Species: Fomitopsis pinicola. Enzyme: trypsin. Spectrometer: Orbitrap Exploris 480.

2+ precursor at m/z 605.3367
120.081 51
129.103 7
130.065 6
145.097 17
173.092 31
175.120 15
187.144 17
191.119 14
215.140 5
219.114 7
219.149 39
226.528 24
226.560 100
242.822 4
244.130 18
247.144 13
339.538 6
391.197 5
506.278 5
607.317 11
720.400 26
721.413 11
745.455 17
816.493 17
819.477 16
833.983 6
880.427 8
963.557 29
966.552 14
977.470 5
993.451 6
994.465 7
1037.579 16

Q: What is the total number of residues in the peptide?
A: 11 residues long.

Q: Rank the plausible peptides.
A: TAAFVLTMLSR (99%)

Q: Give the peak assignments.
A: y1 (175.120), y4 (506.278), y5 (607.317), y6 (720.400), y7 (819.477), y8 (966.552), y9 (1037.579), b2 (173.092), b3 (244.130), b4 (391.197), a2 (145.097), imm. F (120.081)

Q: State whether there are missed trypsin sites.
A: No site was missed.

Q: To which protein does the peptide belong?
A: RNA helicase (DAEQUDRAFT_791938, A0A165PA32, Daedalea quercina), residues 99 to 109; the same sequence is also encoded elsewhere (other genes: 1).